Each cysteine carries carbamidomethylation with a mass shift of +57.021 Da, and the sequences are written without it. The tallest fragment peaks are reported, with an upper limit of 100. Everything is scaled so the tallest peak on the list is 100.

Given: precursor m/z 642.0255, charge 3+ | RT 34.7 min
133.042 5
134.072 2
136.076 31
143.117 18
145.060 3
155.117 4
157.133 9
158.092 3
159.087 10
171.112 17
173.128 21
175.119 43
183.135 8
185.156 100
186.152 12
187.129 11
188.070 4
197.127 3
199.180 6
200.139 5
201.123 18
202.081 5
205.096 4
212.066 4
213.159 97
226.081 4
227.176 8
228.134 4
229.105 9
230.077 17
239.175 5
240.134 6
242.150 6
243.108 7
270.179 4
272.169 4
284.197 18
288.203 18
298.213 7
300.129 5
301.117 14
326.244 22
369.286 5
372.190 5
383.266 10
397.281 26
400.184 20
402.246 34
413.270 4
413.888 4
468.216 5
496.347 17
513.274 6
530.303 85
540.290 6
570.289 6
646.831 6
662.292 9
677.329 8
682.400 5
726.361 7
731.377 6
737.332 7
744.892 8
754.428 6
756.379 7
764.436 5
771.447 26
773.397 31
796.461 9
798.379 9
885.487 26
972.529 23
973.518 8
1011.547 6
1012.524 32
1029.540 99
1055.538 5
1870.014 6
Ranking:
1. VLIAVADNVGSNQLQNIR (prob. 99%)
Modifications: none
Monoisotopic mass: 1923.0538 Da
Precursor mass error: +0.5 ppm
Matched intensity: 62%
Precursor neutral mass: 1923.055 Da
Order not shown by the fragments: V1-L2, A6-N8, Q13-L14
Peak assignments: 175.12 (y1 +R) | 288.20 (y2 +I) | 402.25 (y3 +N) | 530.30 (y4 +Q) | 771.45 (y6 +QL) | 885.49 (y7 +N) | 972.53 (y8 +S) | 1029.54 (y9 +G) | 213.16 (b2 +VL) | 326.24 (b3 +I) | 397.28 (b4 +A) | 496.35 (b5 +V) | 796.46 (b8 +ADN) | 158.09 (y1-NH3) | 513.27 (y4-NH3) | 754.43 (y6-NH3) | 1012.52 (y9-NH3) | 369.29 (a4) | 143.12 (int AV-CO) | 145.06 (int GS) | 171.11 (int AV) | 199.18 (int LI-CO) | 200.14 (int NI-CO) | 202.08 (int SN) | 227.18 (int LI) | 228.13 (int NI) | 230.08 (int DN) | 242.15 (int QL) | 243.11 (int NQ) | 284.20 (int IAV) | 298.21 (int LIA) | 301.12 (int ADN) | 400.18 (int VADN)

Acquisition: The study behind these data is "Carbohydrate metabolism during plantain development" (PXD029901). This one is from Musa AAB Group. The sample: material: fruit pulp; extract: phenol extraction, ammonium acetate precipitation, tryptic digest. Digested with trypsin. Spectra were acquired on Q Exactive.